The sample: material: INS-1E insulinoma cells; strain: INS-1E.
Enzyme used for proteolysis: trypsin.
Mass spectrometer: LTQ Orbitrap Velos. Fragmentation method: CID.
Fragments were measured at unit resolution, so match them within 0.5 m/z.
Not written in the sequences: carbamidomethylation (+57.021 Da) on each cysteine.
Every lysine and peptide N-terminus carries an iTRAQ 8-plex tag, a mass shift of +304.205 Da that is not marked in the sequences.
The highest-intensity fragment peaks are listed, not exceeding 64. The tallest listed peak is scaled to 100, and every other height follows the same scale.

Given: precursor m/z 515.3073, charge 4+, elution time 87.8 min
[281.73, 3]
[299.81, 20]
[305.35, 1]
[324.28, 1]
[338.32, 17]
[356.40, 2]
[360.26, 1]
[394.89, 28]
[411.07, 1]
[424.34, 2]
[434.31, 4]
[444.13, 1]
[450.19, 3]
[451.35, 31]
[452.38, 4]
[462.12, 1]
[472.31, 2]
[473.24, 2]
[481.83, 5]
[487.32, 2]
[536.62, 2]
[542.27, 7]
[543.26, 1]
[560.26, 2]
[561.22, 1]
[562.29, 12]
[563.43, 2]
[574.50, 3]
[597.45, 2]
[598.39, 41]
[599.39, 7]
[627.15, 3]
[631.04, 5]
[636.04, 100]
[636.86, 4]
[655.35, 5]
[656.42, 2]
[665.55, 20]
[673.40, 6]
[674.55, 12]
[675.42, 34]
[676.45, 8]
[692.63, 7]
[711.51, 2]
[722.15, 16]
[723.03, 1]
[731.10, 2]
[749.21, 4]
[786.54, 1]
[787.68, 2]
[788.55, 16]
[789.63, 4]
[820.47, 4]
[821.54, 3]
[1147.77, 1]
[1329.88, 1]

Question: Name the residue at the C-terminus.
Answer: K = lysine.

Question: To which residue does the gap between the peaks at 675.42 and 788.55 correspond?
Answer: The spacing of 113.13 matches leucine or isoleucine (L/I), whose residue mass is 113.08.

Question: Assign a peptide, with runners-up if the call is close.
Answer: EQLLPFDLSIFK, 99%

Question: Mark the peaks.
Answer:
m/z 636.04: y8 2+
m/z 598.39: y2
m/z 675.42: b3
m/z 451.35: y1
m/z 394.89: b4 2+
m/z 665.55: b9-H2O 2+
m/z 299.81: y2 2+
m/z 338.32: b3 2+
m/z 722.15: b10-H2O 2+
m/z 788.55: b4
m/z 674.55: b9 2+
m/z 562.29: b2
m/z 676.45: b3 M+1
m/z 692.63: y9 2+
m/z 599.39: y2 M+1
m/z 631.04: b8 2+
m/z 789.63: b4 M+1
m/z 749.21: y10 2+
m/z 452.38: y1 M+1
m/z 574.50: b7 2+
m/z 563.43: b2 M+1
m/z 356.40: y3 2+
m/z 711.51: y3